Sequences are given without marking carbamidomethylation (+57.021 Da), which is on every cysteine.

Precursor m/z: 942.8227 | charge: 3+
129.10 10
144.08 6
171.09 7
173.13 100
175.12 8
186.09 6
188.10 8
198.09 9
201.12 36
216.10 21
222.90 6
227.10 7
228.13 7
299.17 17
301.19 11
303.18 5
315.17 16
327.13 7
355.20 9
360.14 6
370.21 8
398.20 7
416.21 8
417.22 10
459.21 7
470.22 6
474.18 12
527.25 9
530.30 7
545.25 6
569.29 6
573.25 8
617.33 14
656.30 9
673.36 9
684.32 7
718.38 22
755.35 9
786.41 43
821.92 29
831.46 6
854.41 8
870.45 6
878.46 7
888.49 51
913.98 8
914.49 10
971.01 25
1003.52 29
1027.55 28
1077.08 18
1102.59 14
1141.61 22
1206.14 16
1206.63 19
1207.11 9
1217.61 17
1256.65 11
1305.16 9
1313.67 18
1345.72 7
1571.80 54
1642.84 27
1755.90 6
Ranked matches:
#1 SINTEEVINAIAPEKDVDGLTSINAGR (confidence 99%)
Explained intensity: 85%
Assigned peaks:
173.13 → a2
175.12 → y1
186.09 → NA internal
188.10 → NT-CO internal
198.09 → NT-H2O internal
201.12 → b2
216.10 → NT internal
227.10 → PE internal
228.13 → IN internal
299.17 → INA internal
303.18 → y3
315.17 → b3
355.20 → PEK internal
360.14 → TEE internal
370.21 → NAIA internal
398.20 → b4-H2O
416.21 → b4
417.22 → y4
459.21 → TEEV internal
470.22 → PEKD internal
474.18 → NTEE internal
527.25 → b5-H2O
530.30 → y5
545.25 → b5
617.33 → y6
673.36 → y13++
684.32 → PEKDVD internal
718.38 → y7
755.35 → b7-H2O
786.41 → y15++
821.92 → y16++
831.46 → y8
878.46 → y17++
888.49 → y9
913.98 → y18++
971.01 → y19++
1003.52 → y10
1027.55 → y20++
1077.08 → y21++
1102.59 → y11
1141.61 → y22++
1217.61 → y12
1256.65 → y24++
1305.16 → y25-NH3++
1313.67 → y25++
1345.72 → y13
1571.80 → y15
1642.84 → y16

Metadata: Taxon: Homo sapiens. Sample conditions: material: liver tissue; method: LC-MS/MS, Q Exactive HF. Peptide fragmentation: HCD.